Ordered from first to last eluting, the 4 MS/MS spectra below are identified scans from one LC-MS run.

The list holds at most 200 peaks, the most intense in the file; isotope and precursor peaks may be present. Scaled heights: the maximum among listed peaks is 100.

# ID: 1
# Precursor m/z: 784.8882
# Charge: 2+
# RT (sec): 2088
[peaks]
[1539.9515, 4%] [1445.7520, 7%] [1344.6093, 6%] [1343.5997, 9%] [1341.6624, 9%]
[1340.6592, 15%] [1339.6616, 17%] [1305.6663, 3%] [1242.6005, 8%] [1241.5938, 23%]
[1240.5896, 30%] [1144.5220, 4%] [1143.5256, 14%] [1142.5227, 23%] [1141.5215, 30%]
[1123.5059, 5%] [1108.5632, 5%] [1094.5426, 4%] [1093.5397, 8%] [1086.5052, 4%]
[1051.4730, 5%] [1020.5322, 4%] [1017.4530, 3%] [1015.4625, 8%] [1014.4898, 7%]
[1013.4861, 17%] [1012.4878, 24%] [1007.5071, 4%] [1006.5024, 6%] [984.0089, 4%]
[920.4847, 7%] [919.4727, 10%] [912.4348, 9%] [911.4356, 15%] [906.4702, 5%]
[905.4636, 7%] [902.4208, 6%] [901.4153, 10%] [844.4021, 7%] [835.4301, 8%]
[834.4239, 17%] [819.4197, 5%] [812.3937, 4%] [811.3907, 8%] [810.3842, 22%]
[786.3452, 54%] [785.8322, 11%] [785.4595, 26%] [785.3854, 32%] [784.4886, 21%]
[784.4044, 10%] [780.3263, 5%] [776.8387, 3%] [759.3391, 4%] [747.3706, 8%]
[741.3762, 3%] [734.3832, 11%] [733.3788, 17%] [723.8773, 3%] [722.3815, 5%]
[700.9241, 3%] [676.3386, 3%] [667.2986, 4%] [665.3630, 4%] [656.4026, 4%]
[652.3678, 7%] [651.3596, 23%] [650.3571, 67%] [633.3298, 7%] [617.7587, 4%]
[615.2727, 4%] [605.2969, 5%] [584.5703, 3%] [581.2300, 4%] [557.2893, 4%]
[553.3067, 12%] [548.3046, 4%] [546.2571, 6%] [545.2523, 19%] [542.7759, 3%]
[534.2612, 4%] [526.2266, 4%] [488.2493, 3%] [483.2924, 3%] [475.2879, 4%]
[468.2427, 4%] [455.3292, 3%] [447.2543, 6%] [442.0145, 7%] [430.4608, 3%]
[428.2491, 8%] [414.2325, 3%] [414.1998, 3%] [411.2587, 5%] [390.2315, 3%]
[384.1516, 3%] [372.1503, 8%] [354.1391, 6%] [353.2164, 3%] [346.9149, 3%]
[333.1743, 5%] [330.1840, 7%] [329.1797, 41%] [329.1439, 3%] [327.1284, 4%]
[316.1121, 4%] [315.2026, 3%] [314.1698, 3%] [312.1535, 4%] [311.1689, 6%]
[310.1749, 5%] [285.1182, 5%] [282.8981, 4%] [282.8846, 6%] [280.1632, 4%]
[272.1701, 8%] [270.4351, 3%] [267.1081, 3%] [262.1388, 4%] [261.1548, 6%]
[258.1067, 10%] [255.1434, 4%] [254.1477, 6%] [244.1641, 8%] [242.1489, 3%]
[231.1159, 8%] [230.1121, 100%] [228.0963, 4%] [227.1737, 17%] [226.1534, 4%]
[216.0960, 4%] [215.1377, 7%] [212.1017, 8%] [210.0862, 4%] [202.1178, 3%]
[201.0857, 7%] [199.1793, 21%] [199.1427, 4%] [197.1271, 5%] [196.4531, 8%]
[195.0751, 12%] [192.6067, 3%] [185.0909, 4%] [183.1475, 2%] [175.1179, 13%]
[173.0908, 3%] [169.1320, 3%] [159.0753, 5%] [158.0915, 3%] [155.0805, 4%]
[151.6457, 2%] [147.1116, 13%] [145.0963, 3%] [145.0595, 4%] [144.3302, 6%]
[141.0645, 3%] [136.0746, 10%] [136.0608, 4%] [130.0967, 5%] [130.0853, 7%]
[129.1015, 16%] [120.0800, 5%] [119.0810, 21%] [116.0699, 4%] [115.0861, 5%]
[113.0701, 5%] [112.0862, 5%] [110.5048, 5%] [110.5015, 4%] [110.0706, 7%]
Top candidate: TQVVETTC[Carbamidomethyl]PPPSPR
Estimated confidence: 0.99
Not ruled out: none found
Peak labels: 230.1121 b(2) | 650.3571 y(6) | 329.1797 b(3) | 1240.5896 y(11) | 1141.5215 y(10) | 1012.4878 y(9) | 651.3596 y(6) isotope | 1241.5938 y(11) isotope | 1142.5227 y(10) isotope | 810.3842 y(7) | 1339.6616 y(12) | 1013.4861 y(9) isotope | 911.4356 y(8) | 1340.6592 y(12) isotope | 1143.5256 y(10) 2nd isotope | 175.1179 y(1) | 553.3067 y(5) | 1341.6624 y(12) 2nd isotope | 912.4348 y(8) isotope | 811.3907 y(7) isotope | 428.2491 b(4) | 231.1159 b(2) isotope | 1242.6005 y(11) 2nd isotope | 212.1017 b(2)-H2O | 272.1701 y(2) | 330.1840 b(3) isotope | 652.3678 y(6) 2nd isotope | 1014.4898 y(9) 2nd isotope | 633.3298 y(6)-NH3 | 311.1689 b(3)-H2O | 1123.5059 y(10)-H2O | 112.0862 imm(R-NH3) | 185.0909 int. PS | 1144.5220 y(10) 3rd isotope | 312.1535 b(3)-NH3 | 812.3937 y(7) 2nd isotope | 199.1427 int. VV | 557.2893 b(5) | 255.1434 y(2)-NH3 | 741.3762 b(7)-H2O | 158.0915 y(1)-NH3 | 202.1178 a(2)

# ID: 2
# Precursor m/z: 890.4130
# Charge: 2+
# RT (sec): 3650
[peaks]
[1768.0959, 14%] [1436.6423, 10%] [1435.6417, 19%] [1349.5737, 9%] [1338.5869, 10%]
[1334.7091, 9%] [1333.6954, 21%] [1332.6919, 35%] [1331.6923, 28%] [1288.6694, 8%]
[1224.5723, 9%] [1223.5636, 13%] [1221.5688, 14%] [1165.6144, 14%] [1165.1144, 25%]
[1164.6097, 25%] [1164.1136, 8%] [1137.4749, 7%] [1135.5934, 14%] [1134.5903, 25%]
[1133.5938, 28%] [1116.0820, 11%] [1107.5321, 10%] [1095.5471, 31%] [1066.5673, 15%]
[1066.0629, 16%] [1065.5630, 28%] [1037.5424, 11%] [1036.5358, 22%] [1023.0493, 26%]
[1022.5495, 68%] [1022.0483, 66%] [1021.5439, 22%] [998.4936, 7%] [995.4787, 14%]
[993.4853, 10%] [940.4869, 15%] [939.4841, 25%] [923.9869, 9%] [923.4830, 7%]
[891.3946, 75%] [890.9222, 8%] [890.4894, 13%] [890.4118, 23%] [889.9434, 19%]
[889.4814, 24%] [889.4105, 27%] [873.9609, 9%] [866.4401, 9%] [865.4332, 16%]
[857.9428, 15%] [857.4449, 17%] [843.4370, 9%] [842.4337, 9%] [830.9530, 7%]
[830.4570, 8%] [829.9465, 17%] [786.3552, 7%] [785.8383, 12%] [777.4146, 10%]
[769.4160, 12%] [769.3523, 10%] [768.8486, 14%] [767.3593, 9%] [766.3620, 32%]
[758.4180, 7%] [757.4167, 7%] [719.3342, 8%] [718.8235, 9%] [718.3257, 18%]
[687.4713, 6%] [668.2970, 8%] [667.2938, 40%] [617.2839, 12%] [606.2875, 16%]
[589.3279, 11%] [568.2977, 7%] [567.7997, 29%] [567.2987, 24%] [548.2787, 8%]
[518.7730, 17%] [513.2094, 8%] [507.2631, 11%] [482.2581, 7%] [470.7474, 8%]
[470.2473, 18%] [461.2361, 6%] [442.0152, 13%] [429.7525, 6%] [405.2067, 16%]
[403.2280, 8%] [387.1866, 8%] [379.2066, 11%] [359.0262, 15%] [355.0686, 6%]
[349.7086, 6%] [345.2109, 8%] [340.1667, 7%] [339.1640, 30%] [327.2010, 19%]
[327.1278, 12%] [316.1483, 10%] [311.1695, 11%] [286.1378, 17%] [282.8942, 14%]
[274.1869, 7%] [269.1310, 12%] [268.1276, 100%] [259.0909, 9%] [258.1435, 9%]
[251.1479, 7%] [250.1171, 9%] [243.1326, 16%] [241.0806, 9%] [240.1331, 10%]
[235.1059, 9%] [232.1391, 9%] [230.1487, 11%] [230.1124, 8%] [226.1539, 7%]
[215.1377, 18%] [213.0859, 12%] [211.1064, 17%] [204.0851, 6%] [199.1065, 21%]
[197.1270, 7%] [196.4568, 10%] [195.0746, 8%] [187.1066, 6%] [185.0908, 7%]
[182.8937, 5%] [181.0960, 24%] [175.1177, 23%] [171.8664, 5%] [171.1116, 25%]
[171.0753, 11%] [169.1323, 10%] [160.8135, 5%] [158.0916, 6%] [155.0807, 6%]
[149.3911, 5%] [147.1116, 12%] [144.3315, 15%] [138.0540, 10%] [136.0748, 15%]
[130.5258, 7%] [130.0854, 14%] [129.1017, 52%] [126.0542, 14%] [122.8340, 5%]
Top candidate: LSDQDNNQVVC[Carbamidomethyl]QFGR
Estimated confidence: 0.90
Not ruled out: none found
Peak labels: 667.2938 y(5) | 766.3620 y(6) | 175.1177 y(1) | 865.4332 y(7) | 1221.5688 y(10) | 379.2066 y(3) | 507.2631 y(4) | 1107.5321 y(9) | 993.4853 y(8) | 316.1483 b(3) | 232.1391 y(2) | 866.4401 y(7) isotope | 767.3593 y(6) isotope | 668.2970 y(5) isotope | 158.0916 y(1)-NH3

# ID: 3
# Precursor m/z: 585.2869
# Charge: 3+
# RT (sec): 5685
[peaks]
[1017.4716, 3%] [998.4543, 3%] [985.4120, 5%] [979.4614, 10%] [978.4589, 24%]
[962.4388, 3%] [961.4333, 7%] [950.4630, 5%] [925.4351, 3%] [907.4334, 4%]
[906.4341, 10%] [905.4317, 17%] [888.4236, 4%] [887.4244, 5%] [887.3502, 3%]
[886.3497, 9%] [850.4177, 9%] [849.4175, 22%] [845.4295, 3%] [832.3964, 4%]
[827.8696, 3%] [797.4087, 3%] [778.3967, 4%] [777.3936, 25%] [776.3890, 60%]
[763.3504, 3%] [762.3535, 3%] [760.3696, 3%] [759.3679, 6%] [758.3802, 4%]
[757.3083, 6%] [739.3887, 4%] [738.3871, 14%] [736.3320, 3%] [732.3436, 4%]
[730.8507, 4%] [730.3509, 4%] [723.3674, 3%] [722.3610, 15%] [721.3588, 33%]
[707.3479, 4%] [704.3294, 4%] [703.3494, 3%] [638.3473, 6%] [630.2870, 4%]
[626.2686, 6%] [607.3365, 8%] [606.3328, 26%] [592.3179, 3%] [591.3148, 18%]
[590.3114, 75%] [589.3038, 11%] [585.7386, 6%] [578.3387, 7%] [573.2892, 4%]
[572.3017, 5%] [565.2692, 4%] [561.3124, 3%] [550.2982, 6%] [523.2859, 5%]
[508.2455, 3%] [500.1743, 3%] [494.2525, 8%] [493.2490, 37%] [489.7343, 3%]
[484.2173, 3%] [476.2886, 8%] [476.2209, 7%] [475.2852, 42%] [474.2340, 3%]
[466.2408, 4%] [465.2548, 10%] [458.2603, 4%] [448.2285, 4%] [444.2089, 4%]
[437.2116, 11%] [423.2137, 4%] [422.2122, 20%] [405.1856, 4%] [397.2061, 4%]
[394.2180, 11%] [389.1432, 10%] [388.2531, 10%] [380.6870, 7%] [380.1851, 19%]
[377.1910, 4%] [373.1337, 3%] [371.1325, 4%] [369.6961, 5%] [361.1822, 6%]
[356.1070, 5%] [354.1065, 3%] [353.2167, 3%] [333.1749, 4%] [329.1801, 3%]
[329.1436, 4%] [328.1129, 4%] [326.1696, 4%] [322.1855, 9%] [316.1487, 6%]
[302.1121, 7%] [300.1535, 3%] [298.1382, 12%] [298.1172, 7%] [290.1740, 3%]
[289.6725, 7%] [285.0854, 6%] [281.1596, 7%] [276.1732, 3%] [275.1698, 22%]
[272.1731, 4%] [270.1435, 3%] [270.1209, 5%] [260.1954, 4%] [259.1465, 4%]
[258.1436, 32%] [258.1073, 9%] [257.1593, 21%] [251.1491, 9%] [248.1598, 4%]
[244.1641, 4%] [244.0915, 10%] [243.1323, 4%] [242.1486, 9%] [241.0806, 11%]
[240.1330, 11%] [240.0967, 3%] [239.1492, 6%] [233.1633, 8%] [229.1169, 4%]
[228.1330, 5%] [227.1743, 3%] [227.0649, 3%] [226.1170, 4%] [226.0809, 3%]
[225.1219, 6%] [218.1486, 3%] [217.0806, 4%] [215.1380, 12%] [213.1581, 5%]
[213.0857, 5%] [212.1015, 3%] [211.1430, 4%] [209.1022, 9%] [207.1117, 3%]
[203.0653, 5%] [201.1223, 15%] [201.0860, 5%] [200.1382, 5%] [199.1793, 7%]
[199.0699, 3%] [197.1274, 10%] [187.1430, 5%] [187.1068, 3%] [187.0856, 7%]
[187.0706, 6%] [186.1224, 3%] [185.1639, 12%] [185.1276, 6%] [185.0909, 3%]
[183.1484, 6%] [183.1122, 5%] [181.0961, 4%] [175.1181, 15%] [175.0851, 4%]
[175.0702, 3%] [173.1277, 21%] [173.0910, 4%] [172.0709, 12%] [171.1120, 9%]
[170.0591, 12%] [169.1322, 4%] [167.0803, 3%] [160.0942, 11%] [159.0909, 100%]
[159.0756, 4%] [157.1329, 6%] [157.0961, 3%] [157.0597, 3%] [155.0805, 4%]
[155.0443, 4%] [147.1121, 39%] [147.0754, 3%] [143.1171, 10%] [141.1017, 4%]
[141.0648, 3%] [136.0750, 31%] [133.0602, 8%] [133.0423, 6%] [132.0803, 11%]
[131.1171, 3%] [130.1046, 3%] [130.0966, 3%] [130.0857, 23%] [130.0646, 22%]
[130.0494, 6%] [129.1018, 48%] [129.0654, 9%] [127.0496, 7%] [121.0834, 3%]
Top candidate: GNLHALDQEWDSLQK
Estimated confidence: 0.99
Not ruled out: none found
Peak labels: 159.0909 imm(W) | 590.3114 y(5) | 776.3890 y(6) | 129.1018 y(1)-H2O | 475.2852 y(4) | 147.1121 y(1) | 493.2490 b(5) | 721.3588 b(7) | 258.1436 y(2)-NH3 | 606.3328 b(6) | 777.3936 y(6) isotope | 978.4589 b(9) | 130.0857 y(1)-NH3 | 849.4175 b(8) | 275.1698 y(2) | 173.1277 int. SL-CO | 257.1593 a(3) | 422.2122 b(4) | 380.1851 y(6)-NH3++ | 591.3148 y(5) isotope | 905.4317 y(7) | 201.1223 int. SL | 722.3610 b(7) isotope | 172.0709 b(2) | 298.1382 int. DSL-H2O | 437.2116 int. HALD | 589.3038 b(6)-NH3 | 394.2180 a(4) | 160.0942 imm(W) isotope | 244.0915 int. DQ | 389.1432 int. WDS | 465.2548 a(5) | 979.4614 b(9) isotope | 388.2531 y(3) | 906.4341 y(7) isotope | 322.1855 int. LHA | 209.1022 int. HA | 850.4177 b(8) isotope | 251.1491 int. LH | 258.1073 int. QE | 242.1486 int. LQ | 494.2525 b(5) isotope | 476.2886 y(4) isotope | 607.3365 b(6) isotope | 961.4333 b(9)-NH3 | 380.6870 y(6)-NH3++ isotope | 476.2209 b(5)-NH3 | 302.1121 int. WD | 578.3387 a(6) | 157.1329 int. AL-CO | 185.1276 int. AL | 759.3679 y(6)-NH3 | 316.1487 int. DSL | 361.1822 b(7)++ | 572.3017 y(5)-H2O | 203.0653 int. DS | 950.4630 a(9) | 200.1382 int. NL-CO | 183.1122 int. SL-H2O | 887.4244 y(7)-H2O | 228.1330 int. NL | 458.2603 y(4)-NH3 | 704.3294 b(7)-NH3 | 155.0443 b(2)-NH3 | 371.1325 int. WDS-H2O | 832.3964 b(8)-NH3 | 778.3967 y(6) 2nd isotope | 423.2137 b(4) isotope | 405.1856 b(4)-NH3 | 229.1169 int. LD | 259.1465 y(2)-NH3 isotope | 573.2892 y(5)-NH3 | 444.2089 int. DSLQ | 758.3802 y(6)-H2O | 907.4334 y(7) 2nd isotope | 888.4236 y(7)-H2O isotope | 489.7343 b(9)++ | 240.0967 int. QE-H2O | 703.3494 b(7)-H2O | 373.1337 int. DQE | 760.3696 y(6)-NH3 isotope | 508.2455 y(8)-H2O++ | 175.0702 int. DS-CO | 329.1801 int. SLQ | 962.4388 b(9)-NH3 isotope | 276.1732 y(2) isotope | 592.3179 y(5) 2nd isotope | 300.1535 int. ALD | 723.3674 b(7) 2nd isotope

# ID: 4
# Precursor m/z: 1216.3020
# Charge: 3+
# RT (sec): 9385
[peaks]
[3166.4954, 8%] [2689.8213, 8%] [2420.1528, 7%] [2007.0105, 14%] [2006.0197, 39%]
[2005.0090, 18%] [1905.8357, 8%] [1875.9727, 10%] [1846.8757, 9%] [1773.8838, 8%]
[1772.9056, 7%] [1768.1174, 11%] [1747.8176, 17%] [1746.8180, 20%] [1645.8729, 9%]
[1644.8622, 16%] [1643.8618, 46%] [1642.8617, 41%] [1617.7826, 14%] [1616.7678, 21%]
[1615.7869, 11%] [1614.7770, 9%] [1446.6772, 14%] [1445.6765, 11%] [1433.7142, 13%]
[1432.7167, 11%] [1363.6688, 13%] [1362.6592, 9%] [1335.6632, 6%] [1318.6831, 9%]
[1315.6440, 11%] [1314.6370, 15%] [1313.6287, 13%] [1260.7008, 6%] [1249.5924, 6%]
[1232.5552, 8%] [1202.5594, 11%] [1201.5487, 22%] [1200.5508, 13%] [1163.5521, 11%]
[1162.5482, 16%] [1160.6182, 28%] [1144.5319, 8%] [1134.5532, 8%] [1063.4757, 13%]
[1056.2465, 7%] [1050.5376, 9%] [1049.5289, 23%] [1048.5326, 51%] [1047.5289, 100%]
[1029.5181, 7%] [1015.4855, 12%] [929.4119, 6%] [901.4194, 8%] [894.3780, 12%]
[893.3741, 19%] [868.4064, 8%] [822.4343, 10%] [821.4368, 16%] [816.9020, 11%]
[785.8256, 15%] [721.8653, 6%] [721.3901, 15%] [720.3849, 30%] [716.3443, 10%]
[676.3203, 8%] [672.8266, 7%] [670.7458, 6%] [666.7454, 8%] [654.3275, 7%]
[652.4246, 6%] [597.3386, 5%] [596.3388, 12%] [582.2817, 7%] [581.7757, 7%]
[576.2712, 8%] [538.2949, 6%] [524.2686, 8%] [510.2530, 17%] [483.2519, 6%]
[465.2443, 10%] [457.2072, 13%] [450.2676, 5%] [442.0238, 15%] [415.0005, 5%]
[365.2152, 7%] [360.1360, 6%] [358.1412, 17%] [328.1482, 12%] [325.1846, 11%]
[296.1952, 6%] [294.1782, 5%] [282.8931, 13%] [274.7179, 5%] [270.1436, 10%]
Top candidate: FPDRDFDGLVSISLSLLEPINSALPETPIFTDK
Estimated confidence: 0.90
Not ruled out: none found
Peak labels: 1047.5289 y(9) | 1048.5326 y(9) isotope | 1643.8618 y(15) isotope | 1642.8617 y(15) | 2006.0197 b(18) isotope | 720.3849 y(6) | 1160.6182 y(10) | 1049.5289 y(9) 2nd isotope | 893.3741 b(7) | 2005.0090 b(18) | 510.2530 y(4) | 1162.5482 b(10) | 821.4368 y(7) | 1644.8622 y(15) 2nd isotope | 721.3901 y(6) isotope | 2007.0105 b(18) 2nd isotope | 1063.4757 b(9) | 1433.7142 y(13) isotope | 1363.6688 b(12) isotope | 894.3780 b(7) isotope | 328.1482 int. PET | 596.3388 int. PINSAL | 816.9020 b(15)-NH3++ | 1163.5521 b(10) isotope | 1432.7167 y(13) | 822.4343 y(7) isotope | 716.3443 b(13)-H2O++ | 1875.9727 b(17) | 1362.6592 b(12) | 1050.5376 y(9) 3rd isotope | 1645.8729 y(15) 3rd isotope | 1318.6831 y(12) | 1232.5552 b(11)-NH3 | 1144.5319 b(10)-H2O | 524.2686 y(9)++ | 1134.5532 a(10) | 1029.5181 y(9)-H2O | 582.2817 b(10)++ isotope | 672.8266 b(12)-H2O++ | 581.7757 b(10)++ | 483.2519 int. PINSA | 597.3386 int. PINSAL isotope
Probably co-isolated: AGVPMEVMGLMLGEFVDDYTVR, charge 2, m/z 1215.08; its peaks: 325.1846 b(4) | 538.2949 y(4) | 1200.5508 y(10) | 1313.6287 y(11) | 1614.7770 y(14)

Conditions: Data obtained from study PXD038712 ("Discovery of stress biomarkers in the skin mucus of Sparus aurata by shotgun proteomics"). The sample originates from Sparus aurata. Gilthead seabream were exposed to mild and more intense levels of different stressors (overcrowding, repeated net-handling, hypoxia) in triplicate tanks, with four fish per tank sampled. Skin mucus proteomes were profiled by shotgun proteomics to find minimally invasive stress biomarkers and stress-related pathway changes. Skin mucus diluted, solubilised with DTT/EDTA buffer, cleaned up with a 2D clean-up kit, SP3 preparation, trypsin/LysC digestion; nanoLC C18 (50 cm) on Q Exactive, positive DDA top-10 HCD. Sample conditions: material: skin mucus; treatment: hypoxia. The protease here was trypsin. Instrument | Q Exactive.